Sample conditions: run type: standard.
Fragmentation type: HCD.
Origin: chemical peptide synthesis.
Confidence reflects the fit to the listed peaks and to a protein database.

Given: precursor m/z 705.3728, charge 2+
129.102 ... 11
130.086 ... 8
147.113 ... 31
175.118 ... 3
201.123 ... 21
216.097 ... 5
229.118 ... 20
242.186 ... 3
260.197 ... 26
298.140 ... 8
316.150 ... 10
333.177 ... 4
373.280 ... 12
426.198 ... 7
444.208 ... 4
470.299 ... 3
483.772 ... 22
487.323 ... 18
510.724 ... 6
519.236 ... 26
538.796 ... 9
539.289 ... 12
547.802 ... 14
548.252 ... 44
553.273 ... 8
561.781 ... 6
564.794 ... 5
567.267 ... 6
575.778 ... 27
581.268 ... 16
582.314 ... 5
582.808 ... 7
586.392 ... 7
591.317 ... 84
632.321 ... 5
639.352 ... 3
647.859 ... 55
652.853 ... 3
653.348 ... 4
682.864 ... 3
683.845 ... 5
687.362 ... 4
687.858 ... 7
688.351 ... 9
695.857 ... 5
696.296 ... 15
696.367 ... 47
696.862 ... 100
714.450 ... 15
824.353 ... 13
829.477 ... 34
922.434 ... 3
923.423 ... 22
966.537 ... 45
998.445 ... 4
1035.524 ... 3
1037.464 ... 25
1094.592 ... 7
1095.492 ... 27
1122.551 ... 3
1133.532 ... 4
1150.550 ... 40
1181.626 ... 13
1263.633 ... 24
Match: DLSQHDQVNLLK
Posterior probability: 0.99
PTMs: none; Elemental formula: C60H100N18O21; Precursor mass error: +0.0 ppm; Share of listed intensity explained: 87%; Cleavages seen: 11 of 11; Measured neutral mass: 1408.731 Da; Order taken from the database: none
Interpreted peaks: y1-H2O = 129.102, y1-NH3 = 130.086, y1 = 147.113, a2 = 201.123, internal SQ = 216.097, b2 = 229.118, y2-H2O = 242.186, y2 = 260.197, b3-H2O = 298.140, b3 = 316.150, y3 = 373.280, b4-H2O = 426.198, b4 = 444.208, y4-NH3 = 470.299, y8^2 = 483.772, y4 = 487.323, b9-NH3^2 = 510.724, b9^2 = 519.236, y9-H2O^2 = 538.796, y9-NH3^2 = 539.289, y9^2 = 547.802, a5 = 553.273, b10-NH3^2 = 567.267, b10^2 = 575.778, b5 = 581.268, y10-H2O^2 = 582.314, y10-NH3^2 = 582.808, y5 = 586.392, y10^2 = 591.317, b11^2 = 632.321, y11-NH3^2 = 639.352, y11^2 = 647.859, b6 = 696.296, precursor-H2O^2 = 696.367, precursor-NH3^2 = 696.862, y6 = 714.450, b7 = 824.353, y7 = 829.477, b8 = 923.423, y8 = 966.537, b9 = 1037.464, y9 = 1094.592, a10 = 1122.551, b10-NH3 = 1133.532, b10 = 1150.550, y10 = 1181.626, b11 = 1263.633